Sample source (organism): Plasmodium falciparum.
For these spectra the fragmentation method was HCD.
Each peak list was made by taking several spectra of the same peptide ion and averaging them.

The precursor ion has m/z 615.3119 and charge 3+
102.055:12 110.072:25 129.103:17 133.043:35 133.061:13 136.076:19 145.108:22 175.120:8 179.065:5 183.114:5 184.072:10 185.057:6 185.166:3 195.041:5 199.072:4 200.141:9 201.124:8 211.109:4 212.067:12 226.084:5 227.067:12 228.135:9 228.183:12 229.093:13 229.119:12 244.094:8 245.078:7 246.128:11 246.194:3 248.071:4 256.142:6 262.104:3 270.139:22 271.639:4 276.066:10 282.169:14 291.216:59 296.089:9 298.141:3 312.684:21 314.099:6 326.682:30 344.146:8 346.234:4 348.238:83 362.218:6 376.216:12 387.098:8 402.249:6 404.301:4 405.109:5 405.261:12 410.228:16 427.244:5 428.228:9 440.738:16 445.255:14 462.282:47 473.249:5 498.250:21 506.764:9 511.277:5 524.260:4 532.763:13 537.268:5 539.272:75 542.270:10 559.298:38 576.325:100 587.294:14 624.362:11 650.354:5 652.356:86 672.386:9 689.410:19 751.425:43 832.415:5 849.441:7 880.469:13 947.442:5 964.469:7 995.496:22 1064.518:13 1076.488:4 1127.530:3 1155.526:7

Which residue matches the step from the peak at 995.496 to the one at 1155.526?
Taking the difference yields 160.030, in agreement with cysteine (C) with carbamidomethylation, residue mass 160.031.

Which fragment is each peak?
102.055 → imm E
110.072 → imm H
133.043 → imm C(cam)
145.108 → cleaved tag
200.141 → int(IN-28)
201.124 → int(VE-28)
211.109 → int(VE-18)
227.067 → int(ED-18)
228.135 → int(IN)
229.093 → int(NN)
229.119 → int(VE)
245.078 → int(ED)
248.071 → int(DC(cam)-28)
270.139 → b3(2+)
276.066 → int(DC(cam))
282.169 → b1
291.216 → y1
326.682 → b4(2+)
344.146 → int(VED)
348.238 → y2
376.216 → b5(2+)
387.098 → int(EDC(cam)-18)
405.109 → int(EDC(cam))
410.228 → b2
440.738 → b6(2+)
445.255 → y3-17
462.282 → y3
498.250 → b7(2+)
511.277 → a3
539.272 → b3
559.298 → y4-17
576.325 → y4
624.362 → a4
652.356 → b4
672.386 → y5-17
689.410 → y5
751.425 → b5
832.415 → y6-17
849.441 → y6
880.469 → b6
947.442 → y7-17
964.469 → y7
995.496 → b7
1076.488 → y8-17
1127.530 → a8
1155.526 → b8

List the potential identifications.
{"(itraq4)-HQEIVEDC(cam)INNGK(itraq4)": 0.99}

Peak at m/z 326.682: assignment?
m/z 326.682, ion b4(2+), the first 4 residues (HQEI), charge 2+.

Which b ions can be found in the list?
b1, b2, b3, b4, b5, b6, b7 and b8.